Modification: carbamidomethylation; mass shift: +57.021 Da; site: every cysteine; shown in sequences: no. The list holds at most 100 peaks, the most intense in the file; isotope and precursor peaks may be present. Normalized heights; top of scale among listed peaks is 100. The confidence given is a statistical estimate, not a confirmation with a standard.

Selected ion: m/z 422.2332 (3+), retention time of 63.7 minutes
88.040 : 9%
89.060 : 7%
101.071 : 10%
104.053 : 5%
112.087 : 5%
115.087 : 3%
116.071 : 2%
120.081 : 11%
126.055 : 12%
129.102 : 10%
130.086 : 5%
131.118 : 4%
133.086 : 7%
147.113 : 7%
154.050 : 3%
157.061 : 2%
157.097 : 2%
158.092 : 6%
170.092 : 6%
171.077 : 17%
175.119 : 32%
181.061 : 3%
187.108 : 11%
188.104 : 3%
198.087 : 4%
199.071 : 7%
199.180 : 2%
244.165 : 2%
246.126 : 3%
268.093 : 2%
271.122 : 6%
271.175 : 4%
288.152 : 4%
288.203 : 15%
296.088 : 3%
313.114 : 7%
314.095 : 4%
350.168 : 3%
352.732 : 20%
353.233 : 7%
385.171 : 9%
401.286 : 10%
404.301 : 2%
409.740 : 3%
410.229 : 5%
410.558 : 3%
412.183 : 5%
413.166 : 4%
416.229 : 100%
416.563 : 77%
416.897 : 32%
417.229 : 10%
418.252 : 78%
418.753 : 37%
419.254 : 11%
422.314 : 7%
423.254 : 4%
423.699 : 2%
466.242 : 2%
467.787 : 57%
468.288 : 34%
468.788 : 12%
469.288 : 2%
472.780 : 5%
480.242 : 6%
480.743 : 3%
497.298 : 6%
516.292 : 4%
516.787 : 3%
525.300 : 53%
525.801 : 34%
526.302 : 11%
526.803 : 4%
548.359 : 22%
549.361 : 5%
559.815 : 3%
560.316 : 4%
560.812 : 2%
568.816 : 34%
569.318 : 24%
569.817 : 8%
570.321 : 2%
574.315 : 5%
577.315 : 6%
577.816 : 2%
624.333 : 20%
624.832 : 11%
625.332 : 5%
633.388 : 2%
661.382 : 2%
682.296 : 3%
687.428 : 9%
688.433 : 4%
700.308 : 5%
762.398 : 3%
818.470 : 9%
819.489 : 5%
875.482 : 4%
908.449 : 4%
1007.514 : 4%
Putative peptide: QSDVMRFLLR (99%)
Calculated mass: 1263.6758 Da
Explained intensity: 78%
Backbone bonds with an ion: 9 of 9
Taxon: Homo sapiens
Neutral mass: 1263.678 Da
Order not shown by the fragments: none
Assignments:
88.040 imm D
101.071 a1
104.053 imm M
112.087 imm R-NH3
120.081 imm F
158.092 y1-NH3
175.119 y1
188.104 a2
198.087 b2-H2O
199.071 b2-NH3
271.175 y2-NH3
288.203 y2
313.114 b3-H2O
314.095 b3-NH3
350.168 b6-H2O++
352.732 y5++
353.233 y5++ 13C
401.286 y3
409.740 y6-NH3++
412.183 b4-H2O
413.166 b4-NH3
416.229 precursor-H2O+++
416.563 precursor-H2O+++ 13C
416.897 precursor-H2O+++ 13C2
417.229 precursor-H2O+++ 13C3
418.252 y6++
418.753 y6++ 13C
419.254 y6++ 13C2
467.787 y7++
468.288 y7++ 13C
468.788 y7++ 13C2
469.288 y7++ 13C3
480.242 b8-H2O++
480.743 b8-H2O++ 13C
516.292 y8-H2O++
516.787 y8-NH3++
525.300 y8++
525.801 y8++ 13C
526.302 y8++ 13C2
526.803 y8++ 13C3
548.359 y4
549.361 y4 13C
559.815 y9-H2O++
560.316 y9-H2O++ 13C
560.812 y9-H2O++ 13C2
568.816 y9++
569.318 y9++ 13C
569.817 y9++ 13C2
570.321 y9++ 13C3
687.428 y5-NH3
688.433 y5-NH3 13C
700.308 b6-NH3
818.470 y6-NH3

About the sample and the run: Sample: Homo sapiens. Sample conditions: strain: U2OS; treatment: hydroxyurea; time: 24 h; extract: His10-SUMO-2 conjugate purification (denaturing). Proteolytic enzyme: trypsin. Fragmented by HCD.